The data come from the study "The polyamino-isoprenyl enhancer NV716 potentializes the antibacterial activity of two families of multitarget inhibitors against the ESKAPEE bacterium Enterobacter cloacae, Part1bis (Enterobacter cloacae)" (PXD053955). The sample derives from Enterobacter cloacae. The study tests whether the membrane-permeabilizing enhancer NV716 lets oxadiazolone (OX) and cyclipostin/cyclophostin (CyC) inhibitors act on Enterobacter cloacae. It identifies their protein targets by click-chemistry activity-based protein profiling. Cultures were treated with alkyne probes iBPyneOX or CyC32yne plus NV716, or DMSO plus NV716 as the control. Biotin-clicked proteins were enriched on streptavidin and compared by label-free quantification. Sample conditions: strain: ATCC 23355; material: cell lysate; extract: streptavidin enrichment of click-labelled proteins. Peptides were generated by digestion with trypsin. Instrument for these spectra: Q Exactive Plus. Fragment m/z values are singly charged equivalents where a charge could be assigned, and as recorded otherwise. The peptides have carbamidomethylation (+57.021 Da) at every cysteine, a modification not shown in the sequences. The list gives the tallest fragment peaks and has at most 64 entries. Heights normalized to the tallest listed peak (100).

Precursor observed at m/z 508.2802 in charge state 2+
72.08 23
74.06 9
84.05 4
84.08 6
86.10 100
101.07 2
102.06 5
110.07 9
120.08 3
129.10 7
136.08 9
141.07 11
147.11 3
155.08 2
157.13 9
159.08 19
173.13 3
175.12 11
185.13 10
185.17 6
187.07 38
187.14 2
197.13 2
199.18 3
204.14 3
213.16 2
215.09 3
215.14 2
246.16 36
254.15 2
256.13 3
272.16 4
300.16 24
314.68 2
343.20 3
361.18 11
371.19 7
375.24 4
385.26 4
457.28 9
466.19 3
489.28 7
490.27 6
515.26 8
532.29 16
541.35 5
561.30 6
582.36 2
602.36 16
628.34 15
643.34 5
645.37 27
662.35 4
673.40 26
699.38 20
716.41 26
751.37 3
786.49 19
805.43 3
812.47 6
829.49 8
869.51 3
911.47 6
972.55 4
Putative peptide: GELALK(carb)DAR (confidence 0.90)
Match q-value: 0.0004; Taxon: Homo sapiens; Measured neutral mass: 1014.546 Da; Residues the ladder does not order: G1-E2
Fragment annotation: 86.10 is imm(L/I), 187.07 is b2, 246.16 is y2, 645.37 is y5, 716.41 is y6, 300.16 is b3, 699.38 is y6-NH3, 159.08 is a2, 532.29 is y4, 628.34 is y5-NH3, 175.12 is y1, 361.18 is y3, 185.13 is internal LA, 157.13 is internal LA-CO, 515.26 is y4-NH3, 829.49 is y7, 371.19 is b4, 812.47 is y7-NH3, 102.06 is imm(E), 272.16 is a3, 84.05 is imm(E-H2O), 343.20 is a4, 314.68 is y5-NH3(2+)